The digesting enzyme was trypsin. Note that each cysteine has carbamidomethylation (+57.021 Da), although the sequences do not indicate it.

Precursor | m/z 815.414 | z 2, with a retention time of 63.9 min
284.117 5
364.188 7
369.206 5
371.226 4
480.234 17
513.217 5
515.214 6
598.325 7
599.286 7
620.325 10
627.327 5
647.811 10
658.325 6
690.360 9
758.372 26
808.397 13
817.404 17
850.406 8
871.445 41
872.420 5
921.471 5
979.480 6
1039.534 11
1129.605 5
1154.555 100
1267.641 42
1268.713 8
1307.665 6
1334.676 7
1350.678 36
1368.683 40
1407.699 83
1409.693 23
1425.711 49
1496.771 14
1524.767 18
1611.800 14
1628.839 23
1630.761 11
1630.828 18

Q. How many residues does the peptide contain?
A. 15 residues long.

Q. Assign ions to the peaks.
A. 598.325 = b5, 871.445 = b7 +CL, 1039.534 = b9 +PA, 1154.555 = b10 +D, 1267.641 = b11 +I, 1368.683 = b12 +T, 1425.711 = b13 +G, 1524.767 = b14 +V, 1350.678 = b12-H2O, 1407.699 = b13-H2O, 371.226 = ITGV internal

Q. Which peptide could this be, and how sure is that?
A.
  ALYLHCLPADITGVS: secure, 99%

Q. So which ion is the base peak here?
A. m/z 1154.555 is b10: the first 10 residues (ALYLHCLPAD), charge 1+.

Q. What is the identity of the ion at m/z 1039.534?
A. Assignment for m/z 1039.534: b9, i.e. the first 9 residues (ALYLHCLPA), charge 1+.

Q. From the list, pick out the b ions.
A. b5, b7, b9, b10, b11, b12, b13 and b14.

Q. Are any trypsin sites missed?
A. It has none.